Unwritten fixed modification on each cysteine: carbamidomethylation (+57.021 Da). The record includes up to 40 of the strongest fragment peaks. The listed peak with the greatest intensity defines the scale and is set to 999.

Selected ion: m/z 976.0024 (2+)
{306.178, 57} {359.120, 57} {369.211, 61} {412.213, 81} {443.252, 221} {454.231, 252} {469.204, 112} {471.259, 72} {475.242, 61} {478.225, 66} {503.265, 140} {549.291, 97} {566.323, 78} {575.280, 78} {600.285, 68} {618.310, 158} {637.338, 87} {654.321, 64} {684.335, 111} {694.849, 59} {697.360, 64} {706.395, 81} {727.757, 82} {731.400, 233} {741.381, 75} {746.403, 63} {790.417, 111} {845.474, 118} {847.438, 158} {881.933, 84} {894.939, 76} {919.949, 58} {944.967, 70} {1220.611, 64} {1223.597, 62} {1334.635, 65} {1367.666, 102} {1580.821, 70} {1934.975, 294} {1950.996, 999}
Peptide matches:
1. GLSNVLFTNCVKDENIK	near certain
Calculated monoisotopic mass: 1949.9881 Da
Annotation:
{306.178, 57}[unassigned] {359.120, 57}[internal-DEN] {369.211, 61}[unassigned] {412.213, 81}[unassigned] {443.252, 221}[unassigned] {454.231, 252}[b(5)-NH3] {469.204, 112}[unassigned] {471.259, 72}[b(5)] {475.242, 61}[unassigned] {478.225, 66}[unassigned] {503.265, 140}[y(8) 2+] {549.291, 97}[unassigned] {566.323, 78}[b(6)-H2O] {575.280, 78}[unassigned] {600.285, 68}[unassigned] {618.310, 158}[y(5)] {637.338, 87}[unassigned] {654.321, 64}[unassigned] {684.335, 111}[y(11) 2+] {694.849, 59}[unassigned] {697.360, 64}[unassigned] {706.395, 81}[unassigned] {727.757, 82}[unassigned] {731.400, 233}[b(7)] {741.381, 75}[unassigned] {746.403, 63}[y(6)] {790.417, 111}[y(13) 2+] {845.474, 118}[y(7)] {847.438, 158}[y(14) 2+] {881.933, 84}[y(15)-H2O 2+] {894.939, 76}[unassigned] {919.949, 58}[unassigned] {944.967, 70}[unassigned] {1220.611, 64}[y(10)] {1223.597, 62}[unassigned] {1334.635, 65}[unassigned] {1367.666, 102}[y(11)] {1580.821, 70}[unassigned] {1934.975, 294}[unassigned] {1950.996, 999}[precursor]

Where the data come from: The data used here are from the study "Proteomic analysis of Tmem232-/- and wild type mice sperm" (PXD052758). Biological source: Mus musculus. Sample conditions: material: sperm from caudal epididymis; time: 8 weeks old; multiplexed genotypes: Tmem232 knockout and wild type. The digesting enzyme was trypsin. The spectra were recorded on timsTOF Pro. These are deconvoluted peaks, so an ion of higher charge, the precursor included, can appear at its 1+ m/z.